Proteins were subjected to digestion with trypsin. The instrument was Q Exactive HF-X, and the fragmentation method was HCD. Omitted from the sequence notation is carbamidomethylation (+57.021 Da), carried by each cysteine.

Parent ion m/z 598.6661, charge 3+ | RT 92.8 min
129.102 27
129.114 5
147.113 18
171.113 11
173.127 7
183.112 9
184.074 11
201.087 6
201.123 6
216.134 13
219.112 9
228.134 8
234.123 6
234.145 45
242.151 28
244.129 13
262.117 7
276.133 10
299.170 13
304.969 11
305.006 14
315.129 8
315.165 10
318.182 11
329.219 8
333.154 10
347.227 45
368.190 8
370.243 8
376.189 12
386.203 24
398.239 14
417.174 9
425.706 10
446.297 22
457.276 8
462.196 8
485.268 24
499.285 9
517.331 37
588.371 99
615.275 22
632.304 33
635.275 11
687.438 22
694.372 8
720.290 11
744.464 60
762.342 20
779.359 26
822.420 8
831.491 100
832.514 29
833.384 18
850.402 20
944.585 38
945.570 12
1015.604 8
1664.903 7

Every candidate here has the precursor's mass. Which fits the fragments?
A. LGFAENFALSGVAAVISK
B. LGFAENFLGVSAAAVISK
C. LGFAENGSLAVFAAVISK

Answer: A, LGFAENFALSGVAAVISK.

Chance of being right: 99%
Assignments:
129.102	y1-H2O
147.113	y1
171.113	b2
173.127	internal LS-CO
183.112	internal LS-H2O
201.087	internal AE
201.123	internal LS
216.134	y2-H2O
219.112	internal FA
228.134	internal GVA
234.123	internal NF-CO
234.145	y2
242.151	internal VAA
244.129	internal SGV
262.117	internal NF
276.133	internal GFA
299.170	internal GVAA
315.129	internal AEN
315.165	internal SGVA
318.182	b3
329.219	y3-H2O
333.154	internal NFA
347.227	y3
446.297	y4
462.196	internal FAEN
517.331	y5
588.371	y6
615.275	b6-NH3
632.304	b6
687.438	y7
694.372	y14-H2O(2+)
744.464	y8
762.342	b7-NH3
779.359	b7
822.420	a8
831.491	y9
833.384	b8-NH3
850.402	b8
944.585	y10
1015.604	y11